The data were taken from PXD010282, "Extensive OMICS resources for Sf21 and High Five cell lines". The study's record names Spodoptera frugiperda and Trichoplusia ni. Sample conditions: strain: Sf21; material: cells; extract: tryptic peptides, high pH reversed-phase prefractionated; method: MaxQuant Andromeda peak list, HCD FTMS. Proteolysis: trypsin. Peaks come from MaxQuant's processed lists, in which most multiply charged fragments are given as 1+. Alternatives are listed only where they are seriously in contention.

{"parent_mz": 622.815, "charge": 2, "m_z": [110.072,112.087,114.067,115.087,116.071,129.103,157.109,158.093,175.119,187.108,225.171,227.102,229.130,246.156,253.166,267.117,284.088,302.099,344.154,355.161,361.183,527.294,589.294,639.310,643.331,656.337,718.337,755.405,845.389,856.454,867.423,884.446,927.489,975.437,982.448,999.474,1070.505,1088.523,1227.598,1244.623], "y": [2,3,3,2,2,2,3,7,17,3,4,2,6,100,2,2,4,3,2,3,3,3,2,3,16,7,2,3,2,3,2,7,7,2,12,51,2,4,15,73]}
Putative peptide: RLQEEVEDAR
Certainty: 0.99
Elemental formula: C50H85N17O20 | Monoisotopic mass: 1243.6157 Da | Bond coverage: 8 of 9 | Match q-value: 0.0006 | Residues whose order the peaks leave open: Q3-E4
Matched peaks: 112.087: imm R-NH3, 157.109: y1-H2O, 158.093: y1-NH3, 175.119: y1, 229.130: y2-NH3, 246.156: y2, 253.166: b2-NH3, 344.154: y3-NH3, 361.183: y3, 527.294: b4, 589.294: y5, 639.310: b5-NH3, 656.337: b5, 718.337: y6, 755.405: b6, 856.454: a7, 867.423: b7-NH3, 884.446: b7, 975.437: y8, 982.448: b8-NH3, 999.474: b8, 1070.505: b9, 1088.523: y9, 1244.623: parent